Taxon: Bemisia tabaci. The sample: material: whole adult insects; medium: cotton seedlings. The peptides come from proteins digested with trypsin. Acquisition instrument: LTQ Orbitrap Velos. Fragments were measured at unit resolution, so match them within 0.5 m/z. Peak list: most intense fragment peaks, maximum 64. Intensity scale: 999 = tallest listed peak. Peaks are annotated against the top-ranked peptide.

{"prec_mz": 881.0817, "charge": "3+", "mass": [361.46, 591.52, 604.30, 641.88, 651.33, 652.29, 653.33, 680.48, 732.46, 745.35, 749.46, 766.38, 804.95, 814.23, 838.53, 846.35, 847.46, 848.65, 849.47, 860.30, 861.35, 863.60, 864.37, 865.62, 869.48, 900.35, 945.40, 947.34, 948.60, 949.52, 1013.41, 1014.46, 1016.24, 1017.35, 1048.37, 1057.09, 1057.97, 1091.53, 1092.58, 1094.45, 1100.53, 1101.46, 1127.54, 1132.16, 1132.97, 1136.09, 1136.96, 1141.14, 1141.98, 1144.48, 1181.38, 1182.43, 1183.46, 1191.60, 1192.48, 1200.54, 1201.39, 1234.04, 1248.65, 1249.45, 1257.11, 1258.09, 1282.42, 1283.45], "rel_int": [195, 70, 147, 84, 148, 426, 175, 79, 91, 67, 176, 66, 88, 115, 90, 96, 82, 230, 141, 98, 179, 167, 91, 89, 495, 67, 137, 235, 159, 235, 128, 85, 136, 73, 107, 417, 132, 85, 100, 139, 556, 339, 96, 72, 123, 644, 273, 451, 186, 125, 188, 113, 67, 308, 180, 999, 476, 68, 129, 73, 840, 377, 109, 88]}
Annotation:
- y22^2, 1200.54
- y23^2, 1257.11
- y21^2, 1136.09
- y20^2, 1100.53
- b21^2, 1141.14
- y19^2, 1057.09
- y22-18^2, 1191.60
- y8, 947.34
- y10, 1181.38
- y13^2, 749.46
- y5, 604.30
- y9, 1094.45
- b9, 945.40
- b10, 1016.24
- y18^2, 1013.41
- b11, 1144.48
- y10+i, 1182.43
- y11, 1282.42
- y7, 846.35
- y6, 732.46
- y11+i, 1283.45
- y11^2, 641.88
- b13^2, 680.48
- b10+i, 1017.35
- b21-18^2, 1132.16
- y10^2, 591.52
- b23^2, 1234.04
- b7, 745.35
Rank 1: KLEASSEEAAQNTTSFTNKQDGER, 99%
Calculated monoisotopic mass: 2640.2263 Da; Precursor mass error: -1.2 ppm; Intensity explained: 52%; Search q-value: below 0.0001; Protein match: Large ribosomal subunit protein uL23m (BEMITA_LOCUS9113, A0A9P0AF04); Measured neutral mass: 2640.223 Da